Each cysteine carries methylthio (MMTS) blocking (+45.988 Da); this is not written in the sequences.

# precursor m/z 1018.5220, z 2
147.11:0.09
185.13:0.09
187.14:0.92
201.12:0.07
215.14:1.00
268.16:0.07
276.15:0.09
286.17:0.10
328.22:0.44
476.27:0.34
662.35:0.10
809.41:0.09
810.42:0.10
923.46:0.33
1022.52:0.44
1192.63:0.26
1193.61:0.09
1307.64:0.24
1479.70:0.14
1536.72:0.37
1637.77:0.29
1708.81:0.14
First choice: TILATGGDDGIVNFWSLEK
Estimated confidence: secure
Mods: none; Molecular formula: C92H142N22O30; Calculated mass: 2035.0262 Da; Matched intensity: 93%; Bonds covered: 13 of 18; Precursor neutral mass: 2035.029 Da
Fragment annotation:
y1: 147.11
int LA: 185.13
a2: 187.14
int SL: 201.12
b2: 215.14
int LAT-H2O: 268.16
y2: 276.15
int LAT: 286.17
b3: 328.22
y4: 476.27
y5: 662.35
y6: 809.41
y7: 923.46
y8: 1022.52
y10: 1192.63
y13: 1479.70
y14: 1536.72
y15: 1637.77
y16: 1708.81

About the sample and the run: organism=Saccharomyces cerevisiae. Experimental condition: material: whole cell lysate, affinity pulldown eluate; medium: YPD; time: mid-exponential phase. Cleavage enzyme: trypsin. The instrument used was Q Exactive.